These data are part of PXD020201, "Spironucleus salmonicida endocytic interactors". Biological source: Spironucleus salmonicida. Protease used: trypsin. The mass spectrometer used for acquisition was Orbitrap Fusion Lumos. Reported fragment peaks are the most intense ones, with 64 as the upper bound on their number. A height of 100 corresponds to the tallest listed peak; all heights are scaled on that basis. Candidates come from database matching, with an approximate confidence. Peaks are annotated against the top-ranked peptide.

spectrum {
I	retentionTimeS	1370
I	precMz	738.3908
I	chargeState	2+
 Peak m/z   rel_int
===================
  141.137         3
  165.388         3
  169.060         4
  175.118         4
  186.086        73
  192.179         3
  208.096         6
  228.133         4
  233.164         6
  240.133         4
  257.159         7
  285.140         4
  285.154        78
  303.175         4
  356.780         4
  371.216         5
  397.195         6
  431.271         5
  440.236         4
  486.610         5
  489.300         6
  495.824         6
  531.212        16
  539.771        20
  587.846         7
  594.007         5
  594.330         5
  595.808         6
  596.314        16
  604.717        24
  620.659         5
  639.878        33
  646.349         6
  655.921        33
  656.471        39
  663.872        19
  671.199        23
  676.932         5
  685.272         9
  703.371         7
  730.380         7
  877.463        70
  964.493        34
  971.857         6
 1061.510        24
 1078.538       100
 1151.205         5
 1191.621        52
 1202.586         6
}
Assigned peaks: 175.118 -> y1+, 303.175 -> y2+, 431.271 -> y3+, 594.330 -> y4+, 877.463 -> y6+, 964.493 -> y7+, 1078.538 -> y8+, 539.771 -> y8++, 1191.621 -> y9+, 596.314 -> y9++, 186.086 -> b2+, 285.154 -> b3+, 1061.510 -> y8-NH3+, 169.060 -> b2-NH3+, 257.159 -> a3+, 228.133 -> int(IN)
Proposed sequence: ANVINSPWYKQR
Reliability: almost certain
Lower-ranked matches: none
Theoretical neutral mass: 1474.7681 Da | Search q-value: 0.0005 | Stretches of unproven order: A1-N2, P7-W8